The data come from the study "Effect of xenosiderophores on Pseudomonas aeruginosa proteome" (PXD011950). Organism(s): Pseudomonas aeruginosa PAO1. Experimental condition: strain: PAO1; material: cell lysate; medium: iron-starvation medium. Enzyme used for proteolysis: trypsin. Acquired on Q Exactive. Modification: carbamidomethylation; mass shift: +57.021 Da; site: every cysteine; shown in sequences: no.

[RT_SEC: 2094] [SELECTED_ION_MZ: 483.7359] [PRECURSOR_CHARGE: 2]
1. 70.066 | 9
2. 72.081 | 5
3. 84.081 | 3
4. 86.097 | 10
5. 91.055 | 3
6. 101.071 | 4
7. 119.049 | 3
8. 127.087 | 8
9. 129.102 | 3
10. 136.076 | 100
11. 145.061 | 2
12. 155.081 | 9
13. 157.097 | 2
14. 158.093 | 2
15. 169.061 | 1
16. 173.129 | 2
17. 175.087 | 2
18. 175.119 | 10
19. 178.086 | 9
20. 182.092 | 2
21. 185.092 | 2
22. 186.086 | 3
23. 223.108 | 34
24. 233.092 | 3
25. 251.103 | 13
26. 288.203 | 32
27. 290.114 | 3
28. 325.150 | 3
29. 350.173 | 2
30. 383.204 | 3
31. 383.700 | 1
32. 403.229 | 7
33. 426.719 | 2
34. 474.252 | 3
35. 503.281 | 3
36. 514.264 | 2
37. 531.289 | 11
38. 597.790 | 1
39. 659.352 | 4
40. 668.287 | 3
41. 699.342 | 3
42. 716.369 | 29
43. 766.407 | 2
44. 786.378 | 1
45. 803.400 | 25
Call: YSGQQDLR
Confidence: 0.99
Modifications: none | Precursor mass error: +0.6 ppm | Bond coverage: 7 of 7 | From protein: PvdL (pvdL, Q9I157) | Residues: 1990-1997 | Protein's organism: Pseudomonas aeruginosa | Order taken from the database: none
Assignments: 86.097: imm L/I | 101.071: imm Q | 136.076: imm Y | 145.061: int SG | 158.093: y1-NH3 | 175.119: y1 | 186.086: int GQ | 223.108: a2 | 233.092: b2-H2O | 251.103: b2 | 288.203: y2 | 290.114: b3-H2O | 350.173: y6-NH3 2+ | 403.229: y3 | 514.264: y4-NH3 | 531.289: y4 | 659.352: y5 | 699.342: y6-NH3 | 716.369: y6 | 786.378: y7-NH3 | 803.400: y7